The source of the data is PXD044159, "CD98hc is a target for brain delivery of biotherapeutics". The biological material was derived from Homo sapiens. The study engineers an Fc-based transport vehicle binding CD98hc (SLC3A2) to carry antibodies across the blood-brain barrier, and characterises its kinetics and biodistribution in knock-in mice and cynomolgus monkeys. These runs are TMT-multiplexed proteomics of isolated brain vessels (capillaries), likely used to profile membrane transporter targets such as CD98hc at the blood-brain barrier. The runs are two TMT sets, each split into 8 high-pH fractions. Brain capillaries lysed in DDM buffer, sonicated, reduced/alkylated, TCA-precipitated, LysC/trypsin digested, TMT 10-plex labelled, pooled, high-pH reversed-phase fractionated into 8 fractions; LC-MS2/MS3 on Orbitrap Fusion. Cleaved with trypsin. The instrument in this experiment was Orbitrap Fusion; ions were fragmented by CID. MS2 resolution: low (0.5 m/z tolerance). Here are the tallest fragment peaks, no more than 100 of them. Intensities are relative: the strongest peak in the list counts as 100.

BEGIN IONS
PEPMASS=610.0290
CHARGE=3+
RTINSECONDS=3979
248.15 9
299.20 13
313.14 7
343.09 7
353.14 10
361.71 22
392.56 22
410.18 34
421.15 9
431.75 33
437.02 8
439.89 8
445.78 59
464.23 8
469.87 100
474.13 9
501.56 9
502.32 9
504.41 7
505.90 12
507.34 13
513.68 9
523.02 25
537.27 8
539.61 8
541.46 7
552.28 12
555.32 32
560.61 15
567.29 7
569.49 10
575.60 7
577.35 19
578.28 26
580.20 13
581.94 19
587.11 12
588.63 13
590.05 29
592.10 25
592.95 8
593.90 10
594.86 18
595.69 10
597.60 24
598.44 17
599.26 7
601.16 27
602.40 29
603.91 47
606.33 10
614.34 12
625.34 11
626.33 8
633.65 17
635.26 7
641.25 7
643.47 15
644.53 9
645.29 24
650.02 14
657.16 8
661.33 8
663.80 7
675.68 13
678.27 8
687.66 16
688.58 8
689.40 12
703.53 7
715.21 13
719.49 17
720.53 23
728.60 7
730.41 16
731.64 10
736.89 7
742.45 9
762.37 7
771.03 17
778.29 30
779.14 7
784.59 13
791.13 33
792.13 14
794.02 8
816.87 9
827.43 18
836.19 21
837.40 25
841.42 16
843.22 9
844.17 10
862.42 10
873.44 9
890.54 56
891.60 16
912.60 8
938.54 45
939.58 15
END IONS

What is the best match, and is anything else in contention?
  [+229.1629]-RPAAPPAPGPGQLTLR (prob. 0.99)

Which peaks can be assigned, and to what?
b_6^2 410.18
y_8^2 421.15
b_7^2 445.78
y_9^2 469.87
y_4 502.32
b_9^2 523.02
b_3-NH3 537.27
y_12^2 602.40
b_4 625.34
b_12^2 663.80
b_13^2 720.53
b_14^2 771.03
y_7 784.59
y_8 841.42
b_7 890.54
b_7+i 891.60
y_9 938.54
y_9+i 939.58

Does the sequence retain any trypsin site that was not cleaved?
Missed sites: 0.

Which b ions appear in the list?
b4, b6, b7, b9, b12, b13 and b14.

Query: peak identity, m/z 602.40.
The ion y_12^2 gives the peak at m/z 602.40; it corresponds to the last 12 residues (PPAPGPGQLTLR), charge 2+.

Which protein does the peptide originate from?
Synaptic vesicle membrane protein VAT-1 homolog (VAT1, Q99536), residues 67 to 82.